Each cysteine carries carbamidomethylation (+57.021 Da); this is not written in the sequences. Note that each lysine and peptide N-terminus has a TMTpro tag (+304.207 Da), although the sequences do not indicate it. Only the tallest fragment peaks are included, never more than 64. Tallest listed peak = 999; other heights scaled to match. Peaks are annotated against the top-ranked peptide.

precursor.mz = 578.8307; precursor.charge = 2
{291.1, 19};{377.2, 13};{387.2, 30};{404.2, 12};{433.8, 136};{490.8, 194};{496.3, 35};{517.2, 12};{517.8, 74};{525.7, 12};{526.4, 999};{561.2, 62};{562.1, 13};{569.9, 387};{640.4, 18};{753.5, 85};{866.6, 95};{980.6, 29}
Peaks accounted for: 569.9: precursor-H2O^2; 866.6: b5; 753.5: b4; 387.2: y4-NH3; 980.6: b6; 291.1: y3; 640.4: b3
Matches:
* SFTLLNAS (99%)
Chemical formula: C46[13C]7H86N10[15N]2O16; Theoretical neutral mass: 1155.6460 Da; Precursor mass error: +0.7 ppm; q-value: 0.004; Observed mass: 1155.647 Da

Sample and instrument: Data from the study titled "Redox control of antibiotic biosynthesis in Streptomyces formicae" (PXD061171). Organism: Streptomyces formicae. Proteolysis: trypsin. Fragmentation was carried out by CID, with Orbitrap Eclipse as the instrument. Fragment masses are of low resolution, good to about 0.5 m/z.